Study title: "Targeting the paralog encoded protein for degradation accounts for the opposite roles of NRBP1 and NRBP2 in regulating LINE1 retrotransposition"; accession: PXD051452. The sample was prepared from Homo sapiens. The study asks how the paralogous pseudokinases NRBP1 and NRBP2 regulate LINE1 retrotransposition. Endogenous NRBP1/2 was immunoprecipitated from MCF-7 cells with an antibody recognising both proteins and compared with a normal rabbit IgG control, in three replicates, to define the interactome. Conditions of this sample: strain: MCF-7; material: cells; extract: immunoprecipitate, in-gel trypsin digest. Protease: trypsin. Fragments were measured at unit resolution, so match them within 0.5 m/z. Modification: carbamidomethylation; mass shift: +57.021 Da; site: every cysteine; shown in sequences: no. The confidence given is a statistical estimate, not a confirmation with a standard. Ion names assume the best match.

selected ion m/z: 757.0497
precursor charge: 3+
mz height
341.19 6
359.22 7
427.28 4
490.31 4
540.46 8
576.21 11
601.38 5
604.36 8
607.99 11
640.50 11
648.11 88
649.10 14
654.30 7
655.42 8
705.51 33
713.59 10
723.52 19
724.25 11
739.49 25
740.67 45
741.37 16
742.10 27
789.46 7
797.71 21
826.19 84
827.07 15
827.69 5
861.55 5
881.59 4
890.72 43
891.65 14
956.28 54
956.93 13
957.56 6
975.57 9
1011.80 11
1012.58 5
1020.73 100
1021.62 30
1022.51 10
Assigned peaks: 655.42 (y7); 576.21 (y13++); 604.36 (y14++); 648.11 (y15++); 705.51 (y16++); 740.67 (y17++); 797.71 (y18++); 826.19 (y19++); 890.72 (y20++); 956.28 (y21++); 1020.73 (y22++); 723.52 (y23+++); 359.22 (b3); 490.31 (b4); 789.46 (b7); 975.57 (b9); 540.46 (y6-H2O); 881.59 (y20-H2O++); 341.19 (b3-H2O); 601.38 (b5-H2O); 957.56 (b9-H2O)
Best candidate: TKEMEGLADSGPGGAGRPAAVAAR
Confidence: 0.99
Calculated monoisotopic mass: 2268.1281 Da
Mass error: -0.4 ppm
Intensity explained: 70%
Bond coverage: 12 of 23
Protein match: Protein capicua homolog (CIC, Q96RK0)
Precursor neutral mass: 2268.127 Da
Stretches of unproven order: P12-R17, P18-R24